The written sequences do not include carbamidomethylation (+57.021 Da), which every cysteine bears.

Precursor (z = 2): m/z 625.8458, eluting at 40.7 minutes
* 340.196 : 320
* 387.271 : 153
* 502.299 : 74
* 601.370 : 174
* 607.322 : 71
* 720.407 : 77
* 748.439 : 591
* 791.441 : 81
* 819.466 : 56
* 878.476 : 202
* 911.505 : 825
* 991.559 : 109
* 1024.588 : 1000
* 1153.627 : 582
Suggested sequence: PELYFVDVLR
Probability correct: 99%
Also possible: none found
Mods: none; Chemical formula: C60H91N13O16; Precursor mass error: +5.1 ppm; Bonds covered: 7 of 9; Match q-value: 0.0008; Stretches of unproven order: V8-R10
Ion assignments:
387.271: y3+
502.299: y4+
601.370: y5+
748.439: y6+
911.505: y7+
1024.588: y8+
1153.627: y9+

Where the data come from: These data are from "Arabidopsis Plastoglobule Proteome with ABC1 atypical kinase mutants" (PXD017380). The sample was prepared from Arabidopsis thaliana. Experimental condition: strain: Col-0; time: 2.5 weeks growth; medium: soil, 16 hour photoperiod. Proteins were cut into peptides with trypsin. Run on Q Exactive.